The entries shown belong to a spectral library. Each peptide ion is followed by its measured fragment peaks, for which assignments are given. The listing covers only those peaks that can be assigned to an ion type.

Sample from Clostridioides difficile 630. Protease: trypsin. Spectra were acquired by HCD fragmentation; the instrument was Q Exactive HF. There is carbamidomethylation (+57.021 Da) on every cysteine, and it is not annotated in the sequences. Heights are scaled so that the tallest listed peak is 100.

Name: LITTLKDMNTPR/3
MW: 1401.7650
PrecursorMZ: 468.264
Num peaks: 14
175.1212 6 y(1)
199.1810 100 a(2)
227.1754 10 b(2)
255.1450 6 y(2)-NH3
272.1707 18 y(2)
431.2164 29 y(7)^2
487.2641 9 y(4)
487.7591 9 y(8)^2
538.2800 7 y(9)^2
557.7895 9 b(10)-NH3^2
588.8051 34 y(10)^2
733.3287 96 y(6)
861.4259 62 y(7)
974.5099 26 y(8)
Match probability: 99%